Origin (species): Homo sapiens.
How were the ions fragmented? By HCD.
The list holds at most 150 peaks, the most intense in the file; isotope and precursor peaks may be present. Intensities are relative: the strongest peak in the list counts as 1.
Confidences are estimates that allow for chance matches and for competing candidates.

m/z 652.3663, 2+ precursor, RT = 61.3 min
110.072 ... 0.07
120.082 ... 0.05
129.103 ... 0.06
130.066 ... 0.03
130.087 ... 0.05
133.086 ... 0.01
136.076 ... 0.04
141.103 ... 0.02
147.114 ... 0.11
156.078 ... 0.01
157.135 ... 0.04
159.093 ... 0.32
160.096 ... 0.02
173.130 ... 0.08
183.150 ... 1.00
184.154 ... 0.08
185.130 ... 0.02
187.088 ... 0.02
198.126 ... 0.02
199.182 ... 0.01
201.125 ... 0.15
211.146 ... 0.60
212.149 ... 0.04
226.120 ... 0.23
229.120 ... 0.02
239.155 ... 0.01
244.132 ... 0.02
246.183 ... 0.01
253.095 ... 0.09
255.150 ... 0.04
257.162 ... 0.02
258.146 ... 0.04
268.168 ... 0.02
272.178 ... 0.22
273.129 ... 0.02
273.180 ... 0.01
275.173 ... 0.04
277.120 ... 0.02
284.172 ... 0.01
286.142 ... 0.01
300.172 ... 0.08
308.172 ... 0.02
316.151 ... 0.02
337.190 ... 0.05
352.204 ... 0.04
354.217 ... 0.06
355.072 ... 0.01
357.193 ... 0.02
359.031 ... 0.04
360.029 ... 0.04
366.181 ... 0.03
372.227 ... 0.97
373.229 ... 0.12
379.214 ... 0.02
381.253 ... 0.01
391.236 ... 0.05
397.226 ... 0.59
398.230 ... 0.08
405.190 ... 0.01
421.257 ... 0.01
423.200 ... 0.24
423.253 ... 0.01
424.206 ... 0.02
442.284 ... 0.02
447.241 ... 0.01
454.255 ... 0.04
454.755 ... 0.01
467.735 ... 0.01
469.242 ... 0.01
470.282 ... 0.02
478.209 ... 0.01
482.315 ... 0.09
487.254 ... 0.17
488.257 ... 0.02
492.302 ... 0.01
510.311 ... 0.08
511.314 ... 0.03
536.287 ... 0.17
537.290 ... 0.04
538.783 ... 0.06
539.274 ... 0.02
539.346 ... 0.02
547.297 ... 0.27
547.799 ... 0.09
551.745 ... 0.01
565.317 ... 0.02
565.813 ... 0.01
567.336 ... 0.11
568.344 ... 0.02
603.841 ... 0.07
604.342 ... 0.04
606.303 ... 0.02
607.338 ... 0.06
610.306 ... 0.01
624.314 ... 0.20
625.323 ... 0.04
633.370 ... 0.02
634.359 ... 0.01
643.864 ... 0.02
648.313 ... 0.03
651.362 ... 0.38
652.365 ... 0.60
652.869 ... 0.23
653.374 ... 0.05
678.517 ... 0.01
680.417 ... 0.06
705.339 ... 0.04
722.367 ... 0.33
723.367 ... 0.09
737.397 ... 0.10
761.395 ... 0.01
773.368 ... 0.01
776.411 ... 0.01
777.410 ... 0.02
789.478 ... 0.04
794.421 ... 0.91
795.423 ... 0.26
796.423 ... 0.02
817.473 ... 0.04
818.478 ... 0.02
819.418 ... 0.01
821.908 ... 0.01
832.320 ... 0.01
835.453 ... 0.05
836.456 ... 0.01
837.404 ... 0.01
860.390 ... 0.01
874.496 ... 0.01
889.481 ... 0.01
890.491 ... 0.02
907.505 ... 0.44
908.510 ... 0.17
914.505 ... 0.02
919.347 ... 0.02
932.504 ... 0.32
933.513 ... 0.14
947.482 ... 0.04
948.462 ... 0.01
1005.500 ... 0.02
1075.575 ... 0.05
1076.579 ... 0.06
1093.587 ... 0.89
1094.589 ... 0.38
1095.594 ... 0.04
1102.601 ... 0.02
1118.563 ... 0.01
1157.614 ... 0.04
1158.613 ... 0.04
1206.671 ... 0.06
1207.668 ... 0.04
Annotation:
110.07 → imm. H
129.10 → y1-H2O
130.09 → y1-NH3
147.11 → y1
159.09 → imm. W
160.10 → imm. W isotope
183.15 → a2
184.15 → a2 isotope
198.13 → int PQ-CO
211.15 → b2
212.15 → b2 isotope
226.12 → int PQ
253.10 → int HD
257.16 → y2-H2O
258.15 → y2-NH3
272.18 → int IW-CO
273.18 → int IW-CO isotope
275.17 → y2
300.17 → int IW
308.17 → int GLH
354.22 → y3-H2O
357.19 → int WIG
366.18 → int LHD
372.23 → y3
373.23 → y3 isotope
379.21 → b3-H2O
397.23 → b3
398.23 → b3 isotope
421.26 → int IGLH
423.20 → int GLHD
424.21 → int GLHD isotope
454.26 → y8 2+
454.76 → y8 2+ isotope
469.24 → y4-H2O
470.28 → int IWIG
478.21 → int HDPQ
482.32 → a4
487.25 → y4
488.26 → y4 isotope
492.30 → b4-H2O
510.31 → b4
511.31 → b4 isotope
538.78 → y9-NH3 2+
547.30 → y9 2+
547.80 → y9 2+ isotope
567.34 → b5
568.34 → b5 isotope
603.84 → y10 2+
604.34 → y10 2+ isotope
606.30 → y5-H2O
624.31 → y5
625.32 → y5 isotope
652.37 → precursor 2+
652.87 → precursor 2+ isotope
653.37 → precursor 2+ 2nd isotope
680.42 → b6
737.40 → y6
776.41 → y7-H2O
789.48 → a7
794.42 → y7
795.42 → y7 isotope
796.42 → y7 2nd isotope
817.47 → b7
818.48 → b7 isotope
907.51 → y8
908.51 → y8 isotope
932.50 → b8
933.51 → b8 isotope
1075.58 → y9-H2O
1076.58 → y9-H2O isotope
1093.59 → y9
1094.59 → y9 isotope
1095.59 → y9 2nd isotope
1157.61 → b10
1158.61 → b10 isotope
1206.67 → y10
1207.67 → y10 isotope
Ranking:
1. PIWIGLHDPQK [99%]
Modified residues: none
Formula: C62H94N16O15
Calculated monoisotopic mass: 1302.7085 Da
Intensity explained: 82%
Protein: Regenerating islet-derived protein 4 (REG4, Q9BYZ8)
Position in protein: 91-101
Observed mass: 1302.718 Da